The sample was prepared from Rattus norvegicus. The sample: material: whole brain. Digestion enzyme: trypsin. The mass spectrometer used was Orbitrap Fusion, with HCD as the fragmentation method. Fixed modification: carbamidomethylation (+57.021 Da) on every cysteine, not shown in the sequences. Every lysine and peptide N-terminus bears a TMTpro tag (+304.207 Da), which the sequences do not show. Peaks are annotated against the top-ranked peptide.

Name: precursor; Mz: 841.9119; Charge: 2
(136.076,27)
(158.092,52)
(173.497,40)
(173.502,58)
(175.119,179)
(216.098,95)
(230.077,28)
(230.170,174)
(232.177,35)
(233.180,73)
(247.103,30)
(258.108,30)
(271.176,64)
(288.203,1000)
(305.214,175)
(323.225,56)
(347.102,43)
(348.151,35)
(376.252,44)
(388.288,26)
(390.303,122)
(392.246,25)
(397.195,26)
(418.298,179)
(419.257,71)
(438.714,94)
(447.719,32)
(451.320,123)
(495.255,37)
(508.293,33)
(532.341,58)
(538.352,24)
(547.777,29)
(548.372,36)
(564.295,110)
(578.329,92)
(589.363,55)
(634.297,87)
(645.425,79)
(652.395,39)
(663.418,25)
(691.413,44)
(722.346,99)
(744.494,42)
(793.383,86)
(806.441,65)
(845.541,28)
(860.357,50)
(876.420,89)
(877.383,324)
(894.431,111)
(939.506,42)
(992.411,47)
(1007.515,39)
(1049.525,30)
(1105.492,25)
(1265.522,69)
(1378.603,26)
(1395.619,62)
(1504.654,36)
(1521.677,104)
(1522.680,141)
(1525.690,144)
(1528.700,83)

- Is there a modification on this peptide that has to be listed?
  No modification to report.

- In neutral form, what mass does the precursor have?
  1681.809 Da, found by subtracting 1.00728 from the m/z and multiplying the difference by 2.

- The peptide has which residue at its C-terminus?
  R (arginine).

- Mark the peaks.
  y1 +R: 175.119
y2 +L: 288.203
y5 +CAD: 634.297
y7 +NE: 877.383
y8 +D: 992.411
y9 +L: 1105.492
y10 +C: 1265.522
b1 +L: 418.298
b2 +C: 578.329
b3 +L: 691.413
b4 +D: 806.441
b6 +NE: 1049.525
b9 +CAD: 1395.619
y1-NH3: 158.092
y2-NH3: 271.176
y7-NH3: 860.357
b9-NH3: 1378.603
a1: 390.303
a3: 663.418
int(DN): 230.077
int(CAD): 347.102
whole tag: 305.214

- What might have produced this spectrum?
  LCLDNECADLR
Probability correct: 0.99